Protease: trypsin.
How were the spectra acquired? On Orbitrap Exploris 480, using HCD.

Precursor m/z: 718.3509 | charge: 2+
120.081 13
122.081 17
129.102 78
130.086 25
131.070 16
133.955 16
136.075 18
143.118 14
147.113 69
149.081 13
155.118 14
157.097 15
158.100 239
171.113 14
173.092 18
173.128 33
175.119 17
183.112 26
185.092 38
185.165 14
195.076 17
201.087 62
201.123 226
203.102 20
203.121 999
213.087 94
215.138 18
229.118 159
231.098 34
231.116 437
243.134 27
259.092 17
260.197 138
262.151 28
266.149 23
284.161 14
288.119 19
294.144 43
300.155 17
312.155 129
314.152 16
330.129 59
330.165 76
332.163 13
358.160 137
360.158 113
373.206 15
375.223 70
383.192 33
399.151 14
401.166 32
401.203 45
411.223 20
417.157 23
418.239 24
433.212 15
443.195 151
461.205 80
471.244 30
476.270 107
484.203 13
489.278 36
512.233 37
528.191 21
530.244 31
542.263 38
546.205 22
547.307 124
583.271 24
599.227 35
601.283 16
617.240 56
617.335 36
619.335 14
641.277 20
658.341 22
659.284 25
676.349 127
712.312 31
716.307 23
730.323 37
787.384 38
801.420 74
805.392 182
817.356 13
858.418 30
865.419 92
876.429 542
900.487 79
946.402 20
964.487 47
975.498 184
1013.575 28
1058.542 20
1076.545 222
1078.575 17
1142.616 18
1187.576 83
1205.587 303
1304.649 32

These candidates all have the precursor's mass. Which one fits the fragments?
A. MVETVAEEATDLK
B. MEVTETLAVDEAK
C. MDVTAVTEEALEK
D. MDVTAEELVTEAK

A, sequence MVETVAEEATDLK.

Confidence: 0.99
Fragment assignments: y1 +K = 147.113, y2 +L = 260.197, y3 +D = 375.223, y4 +T = 476.270, y5 +A = 547.307, y6 +E = 676.349, y7 +E = 805.392, y8 +A = 876.429, y9 +V = 975.498, y10 +T = 1076.545, y11 +E = 1205.587, y12 +V = 1304.649, b2 +MV = 231.116, b3 +E = 360.158, b4 +T = 461.205, y1-H2O = 129.102, y1-NH3 = 130.086, y6-H2O = 658.341, y6-NH3++ = 330.165, y7-H2O = 787.384, y8-H2O = 858.418, y10-H2O = 1058.542, y11-H2O = 1187.576, b4-H2O = 443.195, b5-H2O = 542.263, a2 = 203.121, a3 = 332.163, a4 = 433.212, int(VA-CO) = 143.118, int(VA) = 171.113, int(AT) = 173.092, int(TV-CO) = 173.128, int(TV-H2O) = 183.112, int(AE) = 201.087, int(TV) = 201.123, int(ET-CO) = 203.102, int(ET-H2O) = 213.087, int(VE) = 229.118, int(ET) = 231.098, int(EE) = 259.092, int(ATD) = 288.119, int(VAE) = 300.155, int(AEE) = 330.129, int(AEEA) = 401.166, int(ETVA) = 401.203, int(EATD) = 417.157